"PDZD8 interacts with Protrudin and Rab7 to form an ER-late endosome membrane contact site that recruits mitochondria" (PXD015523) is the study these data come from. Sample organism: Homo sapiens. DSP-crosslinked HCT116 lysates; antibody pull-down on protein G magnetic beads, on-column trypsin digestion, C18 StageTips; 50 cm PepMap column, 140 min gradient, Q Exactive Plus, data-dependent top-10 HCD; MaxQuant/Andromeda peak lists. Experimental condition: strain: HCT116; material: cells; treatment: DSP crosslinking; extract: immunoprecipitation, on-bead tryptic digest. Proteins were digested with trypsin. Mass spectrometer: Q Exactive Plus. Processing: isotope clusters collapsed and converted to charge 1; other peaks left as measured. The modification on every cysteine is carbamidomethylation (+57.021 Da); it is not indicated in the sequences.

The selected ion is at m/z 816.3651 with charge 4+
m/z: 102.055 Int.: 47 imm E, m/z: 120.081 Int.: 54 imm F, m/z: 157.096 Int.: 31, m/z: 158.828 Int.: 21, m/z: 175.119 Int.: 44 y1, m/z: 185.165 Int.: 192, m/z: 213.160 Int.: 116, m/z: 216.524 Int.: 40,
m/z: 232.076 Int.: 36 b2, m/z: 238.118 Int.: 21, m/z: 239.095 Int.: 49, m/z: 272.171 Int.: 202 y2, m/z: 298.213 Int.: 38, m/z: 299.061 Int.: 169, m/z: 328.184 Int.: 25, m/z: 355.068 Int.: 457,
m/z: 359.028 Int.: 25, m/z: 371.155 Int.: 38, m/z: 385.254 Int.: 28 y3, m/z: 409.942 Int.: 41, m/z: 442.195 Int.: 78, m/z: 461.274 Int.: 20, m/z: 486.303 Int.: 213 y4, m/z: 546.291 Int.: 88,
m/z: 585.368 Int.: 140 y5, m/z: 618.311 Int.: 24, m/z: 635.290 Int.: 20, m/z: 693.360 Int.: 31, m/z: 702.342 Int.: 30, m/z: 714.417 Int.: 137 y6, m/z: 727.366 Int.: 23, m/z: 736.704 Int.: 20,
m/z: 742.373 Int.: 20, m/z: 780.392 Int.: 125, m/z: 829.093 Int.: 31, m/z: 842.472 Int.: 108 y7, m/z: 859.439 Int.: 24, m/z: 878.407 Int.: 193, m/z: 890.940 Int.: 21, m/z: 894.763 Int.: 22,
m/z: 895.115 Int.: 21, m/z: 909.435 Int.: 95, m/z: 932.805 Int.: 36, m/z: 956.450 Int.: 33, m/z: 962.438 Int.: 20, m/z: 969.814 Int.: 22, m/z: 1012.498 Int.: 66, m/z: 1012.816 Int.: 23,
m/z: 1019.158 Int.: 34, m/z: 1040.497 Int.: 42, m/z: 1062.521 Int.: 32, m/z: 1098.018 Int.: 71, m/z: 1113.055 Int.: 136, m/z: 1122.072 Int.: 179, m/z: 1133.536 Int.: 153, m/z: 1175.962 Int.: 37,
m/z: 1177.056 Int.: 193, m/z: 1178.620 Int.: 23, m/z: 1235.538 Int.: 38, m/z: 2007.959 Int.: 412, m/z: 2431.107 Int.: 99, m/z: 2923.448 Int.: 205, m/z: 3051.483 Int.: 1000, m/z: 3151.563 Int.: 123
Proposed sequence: ACVSQLNGMVFCPHCGEDASEAQEVTIPR
Reliability: probable
PTMs: only the fixed ones
Formula: C134H212N40O47S4
Monoisotopic mass: 3261.4311 Da
Precursor error: +0.0 ppm
Intensity explained: 16%
Bond coverage: 8 of 28
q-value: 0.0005
Taxon: Homo sapiens
Order taken from the database: A1-C2, V3-A22